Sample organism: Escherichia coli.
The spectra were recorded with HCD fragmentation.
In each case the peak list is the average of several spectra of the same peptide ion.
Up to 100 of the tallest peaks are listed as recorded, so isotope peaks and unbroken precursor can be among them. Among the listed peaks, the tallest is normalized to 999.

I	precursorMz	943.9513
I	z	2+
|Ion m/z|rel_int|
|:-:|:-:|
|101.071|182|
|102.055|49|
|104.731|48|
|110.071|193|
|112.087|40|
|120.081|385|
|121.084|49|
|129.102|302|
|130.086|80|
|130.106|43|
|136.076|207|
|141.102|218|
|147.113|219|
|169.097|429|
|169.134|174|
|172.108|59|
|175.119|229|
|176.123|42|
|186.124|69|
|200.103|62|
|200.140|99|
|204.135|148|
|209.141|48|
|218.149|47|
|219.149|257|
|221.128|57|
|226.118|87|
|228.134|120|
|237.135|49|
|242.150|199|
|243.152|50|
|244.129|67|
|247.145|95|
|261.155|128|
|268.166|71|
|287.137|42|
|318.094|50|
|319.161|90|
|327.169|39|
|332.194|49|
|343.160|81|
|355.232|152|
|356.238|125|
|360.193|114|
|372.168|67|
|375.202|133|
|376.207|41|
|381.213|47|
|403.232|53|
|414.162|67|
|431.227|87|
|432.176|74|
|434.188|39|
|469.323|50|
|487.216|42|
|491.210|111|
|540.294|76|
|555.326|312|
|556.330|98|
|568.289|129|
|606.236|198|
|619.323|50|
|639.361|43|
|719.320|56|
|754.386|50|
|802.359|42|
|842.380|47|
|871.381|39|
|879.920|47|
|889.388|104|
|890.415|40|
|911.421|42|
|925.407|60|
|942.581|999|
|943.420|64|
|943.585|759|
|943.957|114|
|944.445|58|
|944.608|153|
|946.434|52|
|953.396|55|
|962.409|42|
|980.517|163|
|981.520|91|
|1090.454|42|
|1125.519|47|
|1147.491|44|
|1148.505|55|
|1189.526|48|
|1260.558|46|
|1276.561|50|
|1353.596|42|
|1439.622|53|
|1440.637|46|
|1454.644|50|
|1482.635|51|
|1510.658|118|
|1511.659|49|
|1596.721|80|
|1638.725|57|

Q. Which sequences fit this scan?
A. APVPVYAHVSM(ox)IN(deam)GDDGK
Confidence: 99%

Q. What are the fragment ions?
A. immonium H at 110.071; y(1)-H2O at 129.102; y(1)-NH3 at 130.086; y(1)-H2O M+1 at 130.106; immonium Y at 136.076; a(2) at 141.102; y(1) at 147.113; b(2) at 169.097; y(2)-H2O at 186.124; y(2) at 204.135; b(3) at 268.166; y(3) at 319.161; int PVY at 360.193; int YAH at 372.168; int PVYA at 431.227; y(4) at 434.188; y(5) at 491.210; int PVYAH at 568.289; y(6) at 606.236; y(7) at 719.320; y(8)-CH4SO at 802.359; y(9)-CH4SO at 889.388; precursor++ at 943.957; precursor++ M+1 at 944.445; y(9) at 953.396; y(11)-CH4SO at 1125.519; y(11) at 1189.526; y(12) at 1260.558

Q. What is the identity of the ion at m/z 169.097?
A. The identity of the m/z 169.097 peak is b(2): the first 2 residues (AP), charge 1+.

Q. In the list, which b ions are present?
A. b2 and b3.

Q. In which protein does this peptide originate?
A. Glutamate--tRNA ligase (gltX, P04805), residues 219 to 236.